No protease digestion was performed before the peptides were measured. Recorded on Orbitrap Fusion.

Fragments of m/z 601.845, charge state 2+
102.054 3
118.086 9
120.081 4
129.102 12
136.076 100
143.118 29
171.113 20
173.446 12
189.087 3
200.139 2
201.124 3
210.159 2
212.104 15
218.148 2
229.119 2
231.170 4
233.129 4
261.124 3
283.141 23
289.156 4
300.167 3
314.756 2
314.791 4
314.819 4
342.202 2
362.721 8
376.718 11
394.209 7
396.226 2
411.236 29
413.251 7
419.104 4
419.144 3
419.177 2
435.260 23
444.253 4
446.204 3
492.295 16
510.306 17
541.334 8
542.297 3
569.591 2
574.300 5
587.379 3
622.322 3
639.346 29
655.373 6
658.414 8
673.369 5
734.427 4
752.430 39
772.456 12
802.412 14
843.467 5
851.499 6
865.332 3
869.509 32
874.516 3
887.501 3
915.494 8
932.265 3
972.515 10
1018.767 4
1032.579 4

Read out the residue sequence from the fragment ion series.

Neutral mass 1201.675 Da (precursor m/z 601.845, 2+).

y ladder, starting at 19.018 for water plus a proton, read from the C-terminus:
y1 118.086: +99.068 = V
y2 231.170: +113.084 = L/I
y(n) 587.379: +356.209 = a gap of unknown composition
y(n) 658.414: +71.035 = A
y(n) 772.456: +114.042 = N
y(n) 869.509: +97.053 = P
y(n) 1032.579: +163.070 = Y
Delta (MH+ - last y): 170.10 = a gap that fits A + V, or G + L/I (order open)

The b ladder begins at 1.007 (a proton) and is read from the N-terminus:
b2 171.113: +170.106 = a gap that fits A + V, or G + L/I (order open)
b(n) 843.467: +672.354 = a gap of unknown composition
b(n) 972.515: +129.048 = E
Taking water and the last b ion from MH+ leaves 212.16 = a gap that fits L/I + V (order open)

From b 843.467, y 587.379 and the neutral mass: 227.16 = a gap that fits A + R, or K + V (order open)

These singly charged ions give only part of the sequence: [170.106 Da]YPNA[227.16 Da]ELV. L is written for L/I.

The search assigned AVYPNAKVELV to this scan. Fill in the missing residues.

170.106: AV, 170.106 by calculation
227.16: KV, 227.163 by calculation
Peptide mass: 1201.671 Da (calculated).

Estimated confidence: 99%
Assigned peaks:
* 118.086 = y1+
* 231.170 = y2+
* 587.379 = y5+
* 658.414 = y6+
* 772.456 = y7+
* 869.509 = y8+
* 435.260 = y8++
* 1032.579 = y9+
* 171.113 = b2+
* 843.467 = b8+
* 972.515 = b9+
* 342.202 = y3-H2O+
* 851.499 = y8-H2O+
* 143.118 = a2+
* 200.139 = internal AK
* 201.124 = internal VE-CO
* 212.104 = internal PN
* 229.119 = internal VE
* 233.129 = internal YP-CO
* 261.124 = internal YP
* 283.141 = internal PNA
* 411.236 = internal PNAK
* 413.251 = internal NAKV
* 446.204 = internal YPNA
* 510.306 = internal PNAKV
* 639.346 = internal PNAKVE
* 102.054 = imm(E)
* 136.076 = imm(Y)